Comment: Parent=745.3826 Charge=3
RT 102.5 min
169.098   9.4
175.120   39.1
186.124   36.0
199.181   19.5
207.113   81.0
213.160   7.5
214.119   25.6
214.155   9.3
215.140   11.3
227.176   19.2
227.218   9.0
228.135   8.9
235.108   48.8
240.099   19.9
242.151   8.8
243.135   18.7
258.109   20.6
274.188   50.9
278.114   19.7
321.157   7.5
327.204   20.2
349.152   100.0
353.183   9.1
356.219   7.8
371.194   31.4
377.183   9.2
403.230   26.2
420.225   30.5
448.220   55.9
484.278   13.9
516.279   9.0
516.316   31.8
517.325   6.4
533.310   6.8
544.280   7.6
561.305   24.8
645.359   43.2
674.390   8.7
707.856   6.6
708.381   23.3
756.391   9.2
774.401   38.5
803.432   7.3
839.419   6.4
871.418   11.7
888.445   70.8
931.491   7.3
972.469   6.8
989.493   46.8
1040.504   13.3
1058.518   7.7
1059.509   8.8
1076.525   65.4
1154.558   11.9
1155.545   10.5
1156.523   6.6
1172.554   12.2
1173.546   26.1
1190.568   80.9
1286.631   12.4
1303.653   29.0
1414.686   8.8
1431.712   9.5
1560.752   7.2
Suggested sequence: AYNVILEQLNSTNEELEVR
Confidence: secure, 99%
Modifications: none | Molecular formula: C96H156N26O35 | Calculated monoisotopic mass: 2233.1226 Da | Precursor error: +1.5 ppm | Share of listed intensity explained: 92% | Cleavages seen: 17 of 18 | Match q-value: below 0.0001 | Measured neutral mass: 2233.126 Da | Order taken from the database: A1-Y2
Marked peaks: 175.12: y1; 274.19: y2; 403.23: y3; 516.32: y4; 645.36: y5; 774.40: y6; 888.45: y7; 989.49: y8; 1076.53: y9; 1190.57: y10; 1303.65: y11; 1431.71: y12; 1560.75: y13; 235.11: b2; 349.15: b3; 448.22: b4; 561.31: b5; 674.39: b6; 803.43: b7; 931.49: b8; 756.39: y6-H2O; 871.42: y7-NH3; 972.47: y8-NH3; 1058.52: y9-H2O; 1172.55: y10-H2O; 1173.55: y10-NH3; 1286.63: y11-NH3; 1414.69: y12-NH3; 544.28: b5-NH3; 207.11: a2; 321.16: a3; 420.23: a4; 533.31: a5; 186.12: NV-CO internal; 199.18: IL-CO internal; 213.16: VI internal; 214.12: NV internal; 214.16: QL-CO internal; 215.14: LE-CO internal; 227.18: IL internal; 228.14: LN internal; 240.10: EQ-H2O internal; 242.15: QL internal; 243.14: LE internal; 258.11: EQ internal; 278.11: YN internal; 327.20: NVI internal; 353.18: LEQ-H2O internal; 356.22: ILE internal; 371.19: LEQ internal; 377.18: YNV internal; 484.28: ILEQ internal

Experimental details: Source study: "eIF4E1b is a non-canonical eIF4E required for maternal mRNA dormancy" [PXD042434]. Taxonomy: Danio rerio. Enzyme: trypsin. Peptide fragmentation: HCD.